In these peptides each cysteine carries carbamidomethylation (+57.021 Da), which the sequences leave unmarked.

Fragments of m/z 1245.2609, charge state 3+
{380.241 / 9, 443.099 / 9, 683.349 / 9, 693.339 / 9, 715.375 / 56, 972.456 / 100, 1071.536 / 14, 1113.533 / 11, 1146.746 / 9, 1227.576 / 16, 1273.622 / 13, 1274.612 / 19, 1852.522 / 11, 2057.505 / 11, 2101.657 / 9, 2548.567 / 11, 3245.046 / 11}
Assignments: {"715.375": "y6", "972.456": "y8 +PC", "1071.536": "y9 +V", "1273.622": "y11 +TT", "1113.533": "b10", "1227.576": "b11 +N", "693.339": "b6-H2O"}
Top hit: HSEPFLLSMANAGPNTNGSQFFITTVPCPWLDGK
Confidence: 60%

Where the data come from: Origin (species): Toxoplasma gondii GT1. Enzyme used for proteolysis: trypsin. Recorded on Q Exactive Plus.